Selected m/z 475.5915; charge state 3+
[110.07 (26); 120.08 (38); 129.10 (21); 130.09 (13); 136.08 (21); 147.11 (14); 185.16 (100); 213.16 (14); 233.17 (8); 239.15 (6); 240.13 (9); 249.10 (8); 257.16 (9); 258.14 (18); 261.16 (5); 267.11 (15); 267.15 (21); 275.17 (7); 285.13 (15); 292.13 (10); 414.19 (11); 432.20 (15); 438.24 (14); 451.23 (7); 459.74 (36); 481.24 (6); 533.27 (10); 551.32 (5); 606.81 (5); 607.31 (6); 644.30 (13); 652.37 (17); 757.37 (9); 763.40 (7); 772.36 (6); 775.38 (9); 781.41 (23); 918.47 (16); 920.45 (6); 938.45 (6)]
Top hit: VIFFHETLYQK
Assignment confidence: very high
Mods: none; Monoisotopic mass: 1423.7500 Da; Precursor error: +1.9 ppm; Intensity explained: 84%; Taxon: Homo sapiens; Observed mass: 1423.753 Da; Order taken from the database: V1-I2
Peak annotations: 110.07 H immonium, 120.08 F immonium, 129.10 y1-H2O, 130.09 y1-NH3, 136.08 Y immonium, 147.11 y1, 185.16 a2, 213.16 b2, 233.17 internal IF-CO, 249.10 internal HE-H2O, 257.16 y2-H2O, 258.14 y2-NH3, 261.16 internal IF, 267.11 internal HE, 275.17 y2, 285.13 internal FH, 292.13 internal YQ, 432.20 internal FFH, 438.24 y3, 451.23 y7-NH3++, 459.74 y7++, 481.24 internal HETL, 533.27 y8++, 551.32 y4, 606.81 y9++, 607.31 y9++ iso1, 652.37 y5, 763.40 y6-H2O, 781.41 y6, 918.47 y7

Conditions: Organism of origin: Homo sapiens. The data were collected using HCD fragmentation.